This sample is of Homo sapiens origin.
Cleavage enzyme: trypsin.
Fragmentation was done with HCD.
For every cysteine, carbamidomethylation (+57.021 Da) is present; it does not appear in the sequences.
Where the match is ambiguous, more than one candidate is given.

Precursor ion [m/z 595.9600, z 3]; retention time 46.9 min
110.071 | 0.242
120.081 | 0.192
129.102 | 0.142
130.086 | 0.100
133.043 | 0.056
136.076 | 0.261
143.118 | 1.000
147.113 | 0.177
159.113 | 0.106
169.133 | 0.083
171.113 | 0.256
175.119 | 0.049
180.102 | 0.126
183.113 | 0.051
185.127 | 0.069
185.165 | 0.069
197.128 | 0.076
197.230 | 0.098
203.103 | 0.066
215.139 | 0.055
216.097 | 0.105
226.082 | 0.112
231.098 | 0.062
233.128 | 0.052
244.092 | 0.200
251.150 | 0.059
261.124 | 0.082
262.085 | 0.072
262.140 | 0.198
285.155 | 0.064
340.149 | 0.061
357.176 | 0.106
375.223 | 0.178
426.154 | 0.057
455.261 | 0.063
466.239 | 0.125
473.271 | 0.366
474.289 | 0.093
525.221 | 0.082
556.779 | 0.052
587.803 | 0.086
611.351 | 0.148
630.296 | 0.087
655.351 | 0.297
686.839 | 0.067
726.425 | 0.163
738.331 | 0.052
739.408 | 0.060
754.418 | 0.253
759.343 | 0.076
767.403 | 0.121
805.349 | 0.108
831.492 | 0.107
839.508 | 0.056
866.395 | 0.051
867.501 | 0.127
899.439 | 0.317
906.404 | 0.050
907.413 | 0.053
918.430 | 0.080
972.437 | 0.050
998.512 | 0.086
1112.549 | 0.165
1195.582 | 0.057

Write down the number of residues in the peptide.
Residues: 15.

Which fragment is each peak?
{"110.071": "H immonium", "129.102": "y1-H2O", "130.086": "y1-NH3", "133.043": "C(cam) immonium", "143.118": "a2", "147.113": "y1", "171.113": "b2", "216.097": "NE-CO internal", "226.082": "NE-H2O internal", "244.092": "NE internal", "261.124": "LM[Oxidation] internal", "262.085": "M[Oxidation]N internal", "262.140": "y2", "285.155": "b3", "357.176": "LNE internal", "375.223": "y3", "426.154": "CQH internal", "474.289": "y4", "525.221": "VCQH internal", "556.779": "y9++", "611.351": "y5", "630.296": "y10++", "686.839": "y11++", "739.408": "y6", "899.439": "y7", "998.512": "y8", "1112.549": "y9", "1195.582": "y10-CH4SO"}

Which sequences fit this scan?
* GLNELM[Oxidation]NVCQHVLDK (very high)

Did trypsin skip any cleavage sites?
No site was missed.

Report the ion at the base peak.
Ion a2 is the peak at m/z 143.118: the first 2 residues (GL), charge 1+, minus CO.

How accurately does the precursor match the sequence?
Against the calculated m/z of 595.9589, the error is +1.8 ppm.

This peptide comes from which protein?
DNA-directed RNA polymerases I and III subunit RPAC2 (POLR1D, P0DPB6), residues 99 to 113.